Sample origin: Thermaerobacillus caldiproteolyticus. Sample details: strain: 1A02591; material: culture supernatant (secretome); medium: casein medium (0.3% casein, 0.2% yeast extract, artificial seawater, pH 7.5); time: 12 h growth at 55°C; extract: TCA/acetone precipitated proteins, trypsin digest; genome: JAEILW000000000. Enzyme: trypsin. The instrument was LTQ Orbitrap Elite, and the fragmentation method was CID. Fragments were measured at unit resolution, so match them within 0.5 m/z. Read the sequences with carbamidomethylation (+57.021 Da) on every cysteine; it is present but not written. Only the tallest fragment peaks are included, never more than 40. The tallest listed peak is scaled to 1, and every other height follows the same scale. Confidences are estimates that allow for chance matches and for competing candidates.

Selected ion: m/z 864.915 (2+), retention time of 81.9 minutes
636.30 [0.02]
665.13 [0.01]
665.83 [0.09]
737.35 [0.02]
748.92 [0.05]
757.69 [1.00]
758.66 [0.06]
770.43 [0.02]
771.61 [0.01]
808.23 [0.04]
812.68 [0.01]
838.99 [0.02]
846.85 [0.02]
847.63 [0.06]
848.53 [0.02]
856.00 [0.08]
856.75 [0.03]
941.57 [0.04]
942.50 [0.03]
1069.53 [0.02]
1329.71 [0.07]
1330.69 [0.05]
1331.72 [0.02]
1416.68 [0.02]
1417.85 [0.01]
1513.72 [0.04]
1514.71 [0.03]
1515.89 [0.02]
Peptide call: NTPSPYQGFTFENVK, probability 0.99
Elemental formula: C79H113N19O25 | Calculated monoisotopic mass: 1727.8155 Da | Cleavages seen: 5 of 14 | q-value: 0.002 | Protein match: Aminopeptidase (HNR31_000594, A0A7V9Z4D5) | Stretches of unproven order: N1-T2, P3-S4, P5-Q7, G8-F9, F11-K15
Annotation: y5 636.30 | y6 737.35 | y8 941.57 | y11 1329.71 | y13 1513.72 | y13^2+ 757.69 | precursor-H2O^2+ 856.00 | y8 13C 942.50 | y11 13C 1330.69 | y13 13C 1514.71